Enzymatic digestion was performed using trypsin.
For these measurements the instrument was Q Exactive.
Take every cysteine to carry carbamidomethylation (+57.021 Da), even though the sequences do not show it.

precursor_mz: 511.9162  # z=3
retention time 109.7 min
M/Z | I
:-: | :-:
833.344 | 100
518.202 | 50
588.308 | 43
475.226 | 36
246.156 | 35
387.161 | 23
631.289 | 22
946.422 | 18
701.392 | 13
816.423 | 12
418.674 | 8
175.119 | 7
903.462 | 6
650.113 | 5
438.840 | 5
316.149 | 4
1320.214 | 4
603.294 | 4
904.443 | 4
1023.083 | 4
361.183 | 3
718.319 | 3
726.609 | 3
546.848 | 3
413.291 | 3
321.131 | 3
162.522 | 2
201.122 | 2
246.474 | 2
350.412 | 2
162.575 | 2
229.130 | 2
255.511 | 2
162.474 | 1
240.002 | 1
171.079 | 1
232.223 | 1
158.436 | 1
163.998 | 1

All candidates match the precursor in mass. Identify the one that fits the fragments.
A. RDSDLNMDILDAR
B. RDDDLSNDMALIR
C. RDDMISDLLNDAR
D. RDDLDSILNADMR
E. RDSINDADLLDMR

C - RDDMISDLLNDAR. Matched b and y ions by option: 3 for A, 2 for B, 15 for C, 2 for D and 1 for E.

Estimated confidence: secure
Annotated peaks:
* 175.119 = y1
* 201.122 = IS internal
* 229.130 = y2-NH3
* 246.156 = y2
* 316.149 = b5++
* 361.183 = y3
* 387.161 = b3
* 475.226 = y4
* 518.202 = b4
* 588.308 = y5
* 603.294 = a5
* 631.289 = b5
* 701.392 = y6
* 718.319 = b6
* 816.423 = y7
* 833.344 = b7
* 903.462 = y8
* 946.422 = b8